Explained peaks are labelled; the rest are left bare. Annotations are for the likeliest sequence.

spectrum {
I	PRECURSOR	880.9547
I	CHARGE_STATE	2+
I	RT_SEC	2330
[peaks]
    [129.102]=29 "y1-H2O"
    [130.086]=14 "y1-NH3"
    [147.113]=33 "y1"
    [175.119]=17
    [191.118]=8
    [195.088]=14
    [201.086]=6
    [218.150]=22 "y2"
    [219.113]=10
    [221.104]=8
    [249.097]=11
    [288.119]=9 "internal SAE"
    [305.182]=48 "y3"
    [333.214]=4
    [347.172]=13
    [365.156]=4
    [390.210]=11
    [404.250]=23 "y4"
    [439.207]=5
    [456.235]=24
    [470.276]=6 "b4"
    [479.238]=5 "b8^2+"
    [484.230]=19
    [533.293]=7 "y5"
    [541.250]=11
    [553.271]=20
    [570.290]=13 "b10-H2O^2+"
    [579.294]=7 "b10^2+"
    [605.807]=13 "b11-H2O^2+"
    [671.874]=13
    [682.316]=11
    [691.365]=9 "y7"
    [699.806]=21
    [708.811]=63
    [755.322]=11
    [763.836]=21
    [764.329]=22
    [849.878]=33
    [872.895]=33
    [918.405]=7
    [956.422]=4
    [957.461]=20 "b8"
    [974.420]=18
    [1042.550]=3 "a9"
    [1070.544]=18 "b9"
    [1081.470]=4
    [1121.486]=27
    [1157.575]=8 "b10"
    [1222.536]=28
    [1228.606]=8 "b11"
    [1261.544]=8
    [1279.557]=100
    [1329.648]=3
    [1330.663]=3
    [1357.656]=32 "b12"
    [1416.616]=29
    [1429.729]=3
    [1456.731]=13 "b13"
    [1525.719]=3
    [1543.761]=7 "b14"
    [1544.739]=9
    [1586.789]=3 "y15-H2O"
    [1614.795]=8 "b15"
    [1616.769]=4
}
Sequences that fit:
  RLAETQEEISAEVSAK [very strong]
Modified residues: none
Formula: C73H125N21O29
Monoisotopic mass: 1759.8952 Da
Backbone bonds with an ion: 9 of 15
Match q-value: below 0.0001
Source protein: Putative RNA-binding protein Luc7-like 1 (Luc7l, Q9CYI4)
Taxon: Mus musculus
Measured neutral mass: 1759.895 Da
Apparently also in the isolation window: FAQHGTFEYEYSQR, 2+, precursor 881.89. Ions: 175.12 -> y1, 219.11 -> b2, 347.17 -> b3, 390.21 -> y3, 484.23 -> b4, 541.25 -> b5, 553.27 -> y4, 682.32 -> y5, 918.41 -> b8, 974.42 -> y7, 1081.47 -> b9, 1121.49 -> y8, 1222.54 -> y9, 1279.56 -> y10, 1416.62 -> y11

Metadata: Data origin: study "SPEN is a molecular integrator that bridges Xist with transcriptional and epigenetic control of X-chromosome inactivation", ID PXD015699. Sample from Mus musculus. Sample conditions: material: nuclear extract; extract: GFP-trap immunoprecipitate. The enzyme used for digestion was trypsin. Fragmentation: HCD; instrument: Q Exactive HF-X.